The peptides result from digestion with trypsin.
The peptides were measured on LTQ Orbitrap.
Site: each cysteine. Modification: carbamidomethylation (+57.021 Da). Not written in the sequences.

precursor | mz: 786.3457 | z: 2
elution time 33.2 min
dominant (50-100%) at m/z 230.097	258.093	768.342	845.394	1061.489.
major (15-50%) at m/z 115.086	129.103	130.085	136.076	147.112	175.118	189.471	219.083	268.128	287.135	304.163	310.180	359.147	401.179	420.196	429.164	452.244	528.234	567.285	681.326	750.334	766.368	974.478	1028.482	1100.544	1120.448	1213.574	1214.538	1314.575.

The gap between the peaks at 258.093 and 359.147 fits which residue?
Delta = 101.054; match: threonine (T) (residue mass 101.048).

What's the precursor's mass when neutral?
The value is 1570.677 Da, the product of (m/z − 1.00728) and 2.

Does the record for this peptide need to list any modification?
No.

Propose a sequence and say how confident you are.
1. PCTNAFDAQDAAYK: 0.99

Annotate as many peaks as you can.
147.112 y1
310.180 y2
452.244 y4
567.285 y5
766.368 y7
1028.482 y9
1213.574 y11
258.093 b2
359.147 b3
1120.448 b10
129.103 y1-H2O
130.085 y1-NH3
230.097 a2
287.135 int. TNA
136.076 immonium Y

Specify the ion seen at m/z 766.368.
The ion at m/z 766.368 is y7, corresponding to the last 7 residues (AQDAAYK), charge 1+.

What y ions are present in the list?
y1, y2, y4, y5, y7, y9 and y11.